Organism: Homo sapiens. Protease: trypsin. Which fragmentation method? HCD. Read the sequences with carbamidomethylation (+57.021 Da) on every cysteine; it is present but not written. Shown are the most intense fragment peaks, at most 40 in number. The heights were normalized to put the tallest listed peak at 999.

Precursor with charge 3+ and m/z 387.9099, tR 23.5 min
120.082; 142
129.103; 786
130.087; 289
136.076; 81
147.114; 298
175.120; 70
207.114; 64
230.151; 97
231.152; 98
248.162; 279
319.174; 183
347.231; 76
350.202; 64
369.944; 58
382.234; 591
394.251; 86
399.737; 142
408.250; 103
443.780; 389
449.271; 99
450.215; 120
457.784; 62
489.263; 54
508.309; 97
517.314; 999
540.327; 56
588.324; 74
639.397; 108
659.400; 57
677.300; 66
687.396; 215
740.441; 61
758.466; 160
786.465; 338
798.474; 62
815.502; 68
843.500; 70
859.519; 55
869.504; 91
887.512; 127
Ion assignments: immonium F 120.082, y1-H2O 129.103, y1-NH3 130.087, y1 147.114, y2-H2O 230.151, y2 248.162, y3 347.231, b6-NH3(2+) 350.202, precursor-NH3(3+) 382.234, b7-NH3(2+) 399.737, b7(2+) 408.250, y8(2+) 443.780, b8-NH3(2+) 449.271, b8(2+) 457.784, int FANR 489.263, b9(2+) 508.309, y9(2+) 517.314
Candidate: KFANRVVVTK [almost certain, 99%]
Modifications: none
Chemical formula: C53H92N16O13
Precursor error: +4.2 ppm
Bond coverage: 5 of 9
Organism: Homo sapiens
Precursor neutral mass: 1160.708 Da
Order not fixed by the main ion series: A3-V7